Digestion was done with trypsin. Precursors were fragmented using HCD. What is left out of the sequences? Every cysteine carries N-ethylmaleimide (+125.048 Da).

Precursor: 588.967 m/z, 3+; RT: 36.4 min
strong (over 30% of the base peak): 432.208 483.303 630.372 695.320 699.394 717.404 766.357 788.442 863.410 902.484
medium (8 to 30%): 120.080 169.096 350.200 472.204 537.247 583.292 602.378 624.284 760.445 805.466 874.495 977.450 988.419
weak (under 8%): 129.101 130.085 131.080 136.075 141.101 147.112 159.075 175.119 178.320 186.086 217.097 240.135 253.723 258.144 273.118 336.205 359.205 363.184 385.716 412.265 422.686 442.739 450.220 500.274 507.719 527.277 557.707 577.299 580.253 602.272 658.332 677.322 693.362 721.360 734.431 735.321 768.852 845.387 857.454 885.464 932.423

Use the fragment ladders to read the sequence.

Precursor record: m/z 588.967 | charge 3+ | neutral mass 1763.879 Da.

From the C-terminus, the y series, with water plus one proton (19.018) as its origin:
y1 147.112: +128.094 = K
y3 363.184: +216.072 = a gap, perhaps D + T, or E + S
y4 450.220: +87.036 = S
y5 537.247: +87.027 = S
y6 624.284: +87.037 = S
y7 695.320: +71.036 = A
y8 766.357: +71.037 = A
y9 863.410: +97.053 = P
y10 977.450: +114.040 = N
End of the y ladder to MH+: 787.44 = a gap (residues unknown)

In the b series, reading runs from the N-terminus and begins at a proton (1.007):
b? 412.265: +411.258 = a gap (residues unknown)
b? 483.303: +71.038 = A
b? 630.372: +147.069 = F
b? 717.404: +87.032 = S
b? 788.442: +71.038 = A
b? 902.484: +114.042 = N

What the steps support is (411.258 Da)AFSANPAASSS(216.072 Da)K; they leave the rest open.

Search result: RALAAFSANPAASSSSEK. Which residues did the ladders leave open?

411.258 = RALA (calculated 411.259)
216.072 = SE (calculated 216.075)
Its calculated mass is 1763.880 Da, and the precursor gives 1763.879.

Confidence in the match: almost certain
Peak assignments: 120.080: Imm-F | 129.101: y1-H2O | 130.085: y1-NH3 | 131.080: internal SA-CO | 141.101: internal PA-CO | 147.112: y1 | 159.075: internal SA | 169.096: internal PA | 186.086: internal AN | 217.097: y4-NH3 2+ | 240.135: internal PAA | 258.144: y2-H2O | 273.118: internal SAN | 350.200: b7-H2O 2+ | 359.205: b7 2+ | 363.184: y3 | 385.716: b8-H2O 2+ | 412.265: b4 | 432.208: y9 2+ | 442.739: b9-H2O 2+ | 450.220: y4 | 483.303: b5 | 500.274: b10 2+ | 527.277: b11-NH3 2+ | 537.247: y5 | 583.292: p-NH3 3+ | 602.378: a6 | 624.284: y6 | 630.372: b6 | 658.332: b14 2+ | 677.322: y14 2+ | 695.320: y7 | 699.394: b7-H2O | 717.404: b7 | 760.445: a8 | 766.357: y8 | 788.442: b8 | 845.387: y9-H2O | 863.410: y9 | 885.464: b9-NH3 | 902.484: b9 | 977.450: y10